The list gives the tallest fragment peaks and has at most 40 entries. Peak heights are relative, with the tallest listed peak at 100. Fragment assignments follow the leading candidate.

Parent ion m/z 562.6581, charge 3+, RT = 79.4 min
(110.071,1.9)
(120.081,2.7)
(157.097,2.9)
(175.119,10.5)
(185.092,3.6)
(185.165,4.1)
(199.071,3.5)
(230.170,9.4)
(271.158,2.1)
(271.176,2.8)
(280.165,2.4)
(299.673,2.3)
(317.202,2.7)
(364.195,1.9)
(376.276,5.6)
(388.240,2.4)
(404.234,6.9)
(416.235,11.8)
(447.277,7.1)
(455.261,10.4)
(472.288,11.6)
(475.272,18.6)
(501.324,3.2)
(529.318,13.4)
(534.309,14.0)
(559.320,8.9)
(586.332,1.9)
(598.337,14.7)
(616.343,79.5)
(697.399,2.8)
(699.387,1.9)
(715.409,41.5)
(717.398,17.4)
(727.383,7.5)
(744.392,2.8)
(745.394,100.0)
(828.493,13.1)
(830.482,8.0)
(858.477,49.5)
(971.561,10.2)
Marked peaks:
  745.394 b5
  858.477 b6
  715.409 y7
  717.398 a5
  598.337 b4-H2O
  529.318 b3
  828.493 y8
  416.235 b2
  472.288 y4
  175.119 y1
  455.261 y4-NH3
  971.561 b7
  230.170 intact tag
  559.320 y5
  830.482 a6
  727.383 b5-H2O
  185.092 SP internal
  501.324 a3
  157.097 VG internal
  697.399 y7-H2O
  271.176 y2-NH3
  280.165 y5²⁺
  388.240 a2
  271.158 y5-H2O²⁺
Sequence: [TMT6plex]-GEISELLVGSPSIR, very strong
Modified residues: a TMT 6/10/11-plex tag on the N-terminus
Calculated monoisotopic mass: 1684.9562 Da
Explained intensity: 70%
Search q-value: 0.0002
Neutral mass: 1684.952 Da

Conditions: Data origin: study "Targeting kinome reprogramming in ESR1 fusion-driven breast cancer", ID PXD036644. Species listed for the study: Homo sapiens and Mus musculus. Conditions of this sample: material: patient-derived xenograft tumor; clinical group: ER-positive breast cancer; fraction: 05. Proteolysis was carried out with trypsin. The fragmentation method was HCD, and the measurements were made on LTQ Orbitrap.